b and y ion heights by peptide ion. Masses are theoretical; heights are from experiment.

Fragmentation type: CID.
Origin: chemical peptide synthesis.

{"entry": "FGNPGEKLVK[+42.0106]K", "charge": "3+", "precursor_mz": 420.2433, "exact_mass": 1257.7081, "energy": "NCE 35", "mass_to_charge": [147.113,205.097,208.647,317.218,319.140,329.237,470.795,527.816,529.371,556.809,602.257], "intensity": [1,5,2,2,4,2,35,35,3,100,2], "ion": ["y1","b2","y3++","y2","b3","y5++","y8++","y9++","y4","b10++","b6"]}

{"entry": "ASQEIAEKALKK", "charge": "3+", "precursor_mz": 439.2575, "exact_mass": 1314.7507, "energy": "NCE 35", "mass_to_charge": [147.113,159.076,358.737,388.292,394.255,416.178,429.222,450.797,459.329,464.740,515.319,529.262,579.348,585.330,622.864,1041.557], "intensity": [2,10,1,2,8,21,3,5,2,1,27,2,100,3,52,2], "ion": ["y1","b2","y6++","y3","y7++","b4","b8++","y8++","y4","b9++","y9++","b5","y10++","b11++","y11++","b10"]}

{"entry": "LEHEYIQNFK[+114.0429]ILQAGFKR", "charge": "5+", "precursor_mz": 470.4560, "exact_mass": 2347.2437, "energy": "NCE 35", "mass_to_charge": [175.119,225.645,243.134,254.156,255.121,289.674,303.214,311.527,336.653,353.703,380.193,392.240,410.245,441.263,450.282,457.224,479.277,507.304,509.235,510.596,514.246,521.963,548.291,559.658,578.341,587.856,590.977,614.656,633.664,657.027,661.391,672.299,706.399,708.849,718.412,765.391,782.441,785.383,819.484,913.441], "intensity": [2,2,4,1,1,2,1,2,2,10,12,21,46,42,4,8,11,10,3,8,9,15,3,100,15,35,1,8,1,2,5,13,13,4,5,2,2,6,1,3], "ion": ["y1","y3++","b2","y4++","b4++","y5++","y2","y8+++","b5++","y6++","b3","y9+++","y7++","y10+++","y3","b7++","y11+++","y4","b4","b11+++","b8++","y12+++","b12+++","y13+++","y5","y9++","b13+++","b14+++","b15+++","y15+++","y10++","b5","y6","b10++","y11++","b11++","y12++","b6","y7","b7"]}

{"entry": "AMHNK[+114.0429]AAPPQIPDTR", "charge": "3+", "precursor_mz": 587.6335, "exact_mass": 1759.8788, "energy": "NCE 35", "mass_to_charge": [175.119,227.597,244.627,276.167,301.169,340.144,365.198,384.185,391.194,413.725,419.703,454.187,462.251,468.229,488.246,497.769,516.756,533.288,580.785,601.330,637.327,654.357,685.854,696.325,711.378,729.389,743.367,767.362,779.908,793.891,826.442,838.399,923.495], "intensity": [2,3,2,27,1,2,1,2,3,4,18,3,100,13,18,7,9,4,8,4,26,2,3,3,3,5,36,5,4,1,13,41,11], "ion": ["y1","b4++","y4++","y2","y5++","b3","y6++","b6++","y3","y7++","b7++","b4","y8++","b8++","y4","y9++","b9++","y10++","b10++","y5","b11++","y11++","b12++","b5","y12++","y6","b13++","b6","y13++","b14++","y7","b7","y8"]}

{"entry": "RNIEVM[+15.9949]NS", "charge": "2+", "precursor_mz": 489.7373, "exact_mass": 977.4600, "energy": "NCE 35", "mass_to_charge": [220.093,367.128,380.195,384.235,437.216,466.197,513.278,595.239,612.346,759.382], "intensity": [20,55,20,10,100,25,40,5,70,65], "ion": ["y2","y3","b6++","b3","b7++","y4","b4","y5","b5","b6"]}

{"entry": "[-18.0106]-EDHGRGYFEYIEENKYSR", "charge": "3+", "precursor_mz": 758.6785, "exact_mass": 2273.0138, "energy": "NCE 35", "mass_to_charge": [262.151,277.158,334.180,364.125,399.170,425.214,463.222,472.704,519.764,537.225,553.309,577.248,601.296,618.757,665.817,667.352,675.299,739.820,796.395,797.333,804.342,849.394,861.363,925.437,927.444,944.401,955.955,1006.942,1038.521,1050.458,1073.443,1201.585,1236.507,1349.591,1478.634], "intensity": [6,3,6,6,9,24,9,15,9,61,15,3,24,58,6,33,12,12,45,30,9,6,6,100,9,12,3,6,27,6,39,9,21,9,3], "ion": ["y2","y4++","y5++","b3","b7++","y3","y7++","b8++","y8++","b9++","y4","b5","y9++","b10++","y10++","y5","b11++","b12++","y6","b7","b13++","y13++","b14++","y7","y14++","b8","y15++","b16++","y8","b17++","b9","y9","b10","b11","b12"]}